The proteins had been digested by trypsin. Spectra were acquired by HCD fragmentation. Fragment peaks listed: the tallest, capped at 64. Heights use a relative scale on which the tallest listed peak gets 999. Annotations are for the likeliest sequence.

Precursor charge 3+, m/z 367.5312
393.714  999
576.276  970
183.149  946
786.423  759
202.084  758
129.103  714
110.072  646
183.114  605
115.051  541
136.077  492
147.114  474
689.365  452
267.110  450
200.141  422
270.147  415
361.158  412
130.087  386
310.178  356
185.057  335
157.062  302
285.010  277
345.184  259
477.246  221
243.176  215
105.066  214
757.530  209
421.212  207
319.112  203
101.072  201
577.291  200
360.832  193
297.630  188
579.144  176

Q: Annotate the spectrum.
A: y1 +K = 147.114; y2 +Y = 310.178; y4 +HE = 576.276; y5 +I = 689.365; y5^2 = 345.184; y6 +P = 786.423; y6^2 = 393.714; b2 +SN = 202.084; y1-H2O = 129.103; y1-NH3 = 130.087; y3-H2O = 421.212; b2-NH3 = 185.057; int HE = 267.110; int PIHE = 477.246; immonium H = 110.072; immonium Y = 136.077

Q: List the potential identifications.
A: SNIPIHEYK - very high

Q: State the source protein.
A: Protein FMP23, mitochondrial (FMP23, P38231), residues 47 to 55.

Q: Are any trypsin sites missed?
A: Count: 0.

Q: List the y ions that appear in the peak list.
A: y1, y2, y4, y5 and y6.

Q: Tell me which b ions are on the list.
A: b2.